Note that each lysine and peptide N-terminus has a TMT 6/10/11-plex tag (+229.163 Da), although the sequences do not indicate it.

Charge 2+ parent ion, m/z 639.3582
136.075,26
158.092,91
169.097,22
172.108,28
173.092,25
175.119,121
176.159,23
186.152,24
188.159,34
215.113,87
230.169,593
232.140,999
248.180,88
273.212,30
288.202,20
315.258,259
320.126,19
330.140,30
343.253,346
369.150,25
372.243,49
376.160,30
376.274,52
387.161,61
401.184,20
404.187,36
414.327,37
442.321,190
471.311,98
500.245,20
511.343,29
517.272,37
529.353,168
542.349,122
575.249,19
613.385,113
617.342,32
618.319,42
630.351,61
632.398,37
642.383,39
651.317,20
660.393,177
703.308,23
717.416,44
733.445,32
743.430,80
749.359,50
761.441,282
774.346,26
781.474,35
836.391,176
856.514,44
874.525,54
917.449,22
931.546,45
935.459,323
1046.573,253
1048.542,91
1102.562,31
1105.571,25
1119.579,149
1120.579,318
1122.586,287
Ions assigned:
y1 175.12
y2 232.14
y4 404.19
y5 517.27
y6 618.32
y7 749.36
y8 836.39
y9 935.46
b1 343.25
b2 442.32
b3 529.35
b4 660.39
b5 761.44
b6 874.53
b7 931.55
b8 1046.57
y1-NH3 158.09
y2-NH3 215.11
y3-NH3 330.14
y4-NH3 387.16
y5-NH3 500.25
y9-H2O 917.45
b3-H2O 511.34
b4-H2O 642.38
b5-H2O 743.43
b6-H2O 856.51
a1 315.26
a2 414.33
a4 632.40
a5 733.45
precursor-H2O++ 630.35
int SMT 320.13
cleaved tag 230.17
Proposed peptide: IVSMTIGDGR (0.99)
Modifications: only the fixed ones
Molecular formula: C51[13C]4H97N14[15N]O17S
Monoisotopic mass: 1276.7012 Da
Precursor error: +0.5 ppm
Source protein: Tripeptidyl-peptidase 2 (TppII, Q9V6K1)
Precursor neutral mass: 1276.702 Da

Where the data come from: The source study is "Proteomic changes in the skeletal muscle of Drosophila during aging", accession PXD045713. Material from Drosophila melanogaster was analysed. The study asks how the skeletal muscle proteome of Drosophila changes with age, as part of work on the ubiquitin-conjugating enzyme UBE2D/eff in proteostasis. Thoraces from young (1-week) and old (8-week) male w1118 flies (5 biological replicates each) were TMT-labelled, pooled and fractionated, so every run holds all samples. Experimental condition: run type: fraction series; strain: w1118; material: thorax (skeletal muscle), male; mixed conditions: age 1 week and 8 weeks; fraction: 4. Peptides were produced with trypsin as the protease. Setup: Orbitrap Fusion, HCD.